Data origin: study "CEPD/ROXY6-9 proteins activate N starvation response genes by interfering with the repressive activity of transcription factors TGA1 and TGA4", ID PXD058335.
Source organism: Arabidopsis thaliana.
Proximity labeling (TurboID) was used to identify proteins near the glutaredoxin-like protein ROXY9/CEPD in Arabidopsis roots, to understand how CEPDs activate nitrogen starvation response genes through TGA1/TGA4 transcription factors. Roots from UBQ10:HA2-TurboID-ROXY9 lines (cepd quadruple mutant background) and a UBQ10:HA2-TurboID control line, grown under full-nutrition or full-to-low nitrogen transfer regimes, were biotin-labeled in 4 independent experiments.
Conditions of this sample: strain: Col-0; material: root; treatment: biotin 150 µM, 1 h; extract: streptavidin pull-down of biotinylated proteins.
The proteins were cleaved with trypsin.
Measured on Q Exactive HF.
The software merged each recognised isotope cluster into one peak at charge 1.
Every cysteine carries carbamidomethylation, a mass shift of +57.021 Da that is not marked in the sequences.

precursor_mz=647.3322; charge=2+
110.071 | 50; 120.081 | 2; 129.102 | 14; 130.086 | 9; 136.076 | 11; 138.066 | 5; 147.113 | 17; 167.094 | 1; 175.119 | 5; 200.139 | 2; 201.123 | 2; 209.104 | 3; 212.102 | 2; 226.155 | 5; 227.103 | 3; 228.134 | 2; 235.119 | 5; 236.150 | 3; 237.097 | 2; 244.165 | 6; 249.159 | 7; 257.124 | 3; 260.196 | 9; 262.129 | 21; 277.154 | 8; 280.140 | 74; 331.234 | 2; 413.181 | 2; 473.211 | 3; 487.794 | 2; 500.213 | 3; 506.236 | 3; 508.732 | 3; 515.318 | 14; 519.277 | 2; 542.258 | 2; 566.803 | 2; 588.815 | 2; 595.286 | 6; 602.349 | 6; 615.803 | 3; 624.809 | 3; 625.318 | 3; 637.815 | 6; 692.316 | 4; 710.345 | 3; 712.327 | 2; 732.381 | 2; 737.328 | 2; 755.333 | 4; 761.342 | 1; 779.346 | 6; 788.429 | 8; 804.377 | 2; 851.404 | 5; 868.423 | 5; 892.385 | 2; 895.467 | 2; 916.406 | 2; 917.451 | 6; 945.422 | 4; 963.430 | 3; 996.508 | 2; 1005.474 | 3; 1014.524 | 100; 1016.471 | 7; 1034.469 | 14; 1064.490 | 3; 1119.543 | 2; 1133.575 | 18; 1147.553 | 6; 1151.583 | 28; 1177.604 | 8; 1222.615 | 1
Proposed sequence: AAHPEWSPSAIK 99%
PTMs: none; Chemical formula: C59H88N16O17; Calculated mass: 1292.6513 Da; Explained intensity: 74%
Ions assigned: {"1014.524": "y9", "280.140": "b3", "110.071": "Imm-H", "1151.583": "y10", "262.129": "b3-H2O", "1133.575": "y10-H2O", "147.113": "y1", "515.318": "y5", "1034.469": "b10", "129.102": "y1-H2O", "260.196": "y2", "130.086": "y1-NH3", "788.429": "y7", "602.349": "y6", "1147.553": "b11", "779.346": "b7", "235.119": "int(HP)", "945.422": "b9-H2O", "692.316": "b6", "473.211": "b9-H2O^2", "963.430": "b9", "500.213": "int(PEWS)", "227.103": "int(PE)", "506.236": "b5", "209.104": "int(AH)", "508.732": "b10-H2O^2", "331.234": "y3", "996.508": "y9-H2O", "413.181": "int(PEW)", "761.342": "b7-H2O", "1222.615": "y11"}